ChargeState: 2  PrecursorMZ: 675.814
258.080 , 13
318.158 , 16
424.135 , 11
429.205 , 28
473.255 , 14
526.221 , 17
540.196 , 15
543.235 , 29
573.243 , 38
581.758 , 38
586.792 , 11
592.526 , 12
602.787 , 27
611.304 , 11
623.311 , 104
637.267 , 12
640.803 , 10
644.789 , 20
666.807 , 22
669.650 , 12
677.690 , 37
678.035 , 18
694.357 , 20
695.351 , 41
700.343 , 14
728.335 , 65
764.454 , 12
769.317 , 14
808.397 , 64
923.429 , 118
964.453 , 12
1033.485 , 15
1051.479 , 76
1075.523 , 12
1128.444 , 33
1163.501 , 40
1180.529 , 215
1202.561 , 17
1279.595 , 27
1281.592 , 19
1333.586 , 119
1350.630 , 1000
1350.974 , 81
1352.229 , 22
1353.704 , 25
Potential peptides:
#1 AVEQDNAPHIQE, 99%
Formula: C56H87N17O22 | Theoretical neutral mass: 1349.6212 Da | Intensity explained: 72% | Cleavages seen: 8 of 11 | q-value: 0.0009
Peak assignments: 623.311 is y5, 694.357 is y6, 808.397 is y7, 923.429 is y8, 1051.479 is y9, 1180.529 is y10, 1279.595 is y11, 543.235 is b5, 728.335 is b7, 1075.523 is b10, 1033.485 is y9-18, 1163.501 is y10-17, 581.758 is y10-18(2+), 526.221 is b5-17, 666.807 is parent-18(2+), 1350.630 is parent

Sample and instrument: This sample is of Caenorhabditis elegans origin. The study tests whether the C. elegans METTL13 ortholog METL-13 methylates elongation factor EEF-1A at the N-terminal G2 and at K55, as the human enzyme does. EEF-1A was enriched from wild-type and metl-13(tm6870) mutant worm extracts, and its methylation was measured by LC-MS/MS. Mixed-stage worm extracts; EEF-1A enriched on strong cation exchange spin columns, gel band (~50 kDa) excised, in-gel chymotrypsin or Glu-C digestion, C18 desalting; nanoLC-MS/MS on Q Exactive or timsTOF Pro. Proteolysis was carried out with Glu-C.